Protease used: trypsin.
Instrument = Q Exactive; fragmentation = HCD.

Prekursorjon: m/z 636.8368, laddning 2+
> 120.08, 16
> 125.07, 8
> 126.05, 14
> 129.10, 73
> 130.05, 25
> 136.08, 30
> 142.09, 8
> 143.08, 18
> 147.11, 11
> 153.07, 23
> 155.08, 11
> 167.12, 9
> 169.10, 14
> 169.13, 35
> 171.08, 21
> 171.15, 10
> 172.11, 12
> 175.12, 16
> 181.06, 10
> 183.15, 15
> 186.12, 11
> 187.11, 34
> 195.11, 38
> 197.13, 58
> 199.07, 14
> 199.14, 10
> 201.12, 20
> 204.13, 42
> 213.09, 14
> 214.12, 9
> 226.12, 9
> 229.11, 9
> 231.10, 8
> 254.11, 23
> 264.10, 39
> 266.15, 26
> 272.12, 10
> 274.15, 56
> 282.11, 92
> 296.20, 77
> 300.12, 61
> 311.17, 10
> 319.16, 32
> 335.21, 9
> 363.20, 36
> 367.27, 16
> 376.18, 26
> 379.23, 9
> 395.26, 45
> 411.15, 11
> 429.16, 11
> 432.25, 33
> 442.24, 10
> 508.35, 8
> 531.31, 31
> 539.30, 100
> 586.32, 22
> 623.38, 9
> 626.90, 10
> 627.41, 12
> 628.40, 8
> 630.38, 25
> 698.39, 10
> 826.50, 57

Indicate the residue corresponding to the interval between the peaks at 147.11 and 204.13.
The spacing of 57.02 matches glycine (G), whose residue mass is 57.02.

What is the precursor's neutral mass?
Computed: 1271.659 Da. Method: (m/z − 1.00728) × 2.

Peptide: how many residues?
12 residues in total.

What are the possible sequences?
[Acetyl]-SSTEPVVVIDGK
Match probability: 99%

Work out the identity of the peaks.
y1: 147.11
y2: 204.13
y3: 319.16
y4: 432.25
y5: 531.31
y6: 630.38
y8: 826.50
b1: 130.05
y1-H2O: 129.10
y2-H2O: 186.12
y2-NH3: 187.11
b2-H2O: 199.07
b3-H2O: 300.12
b4-H2O: 429.16
PVV internal: 296.20
PVVV internal: 395.26
PVVVI internal: 508.35
PVVVID internal: 623.38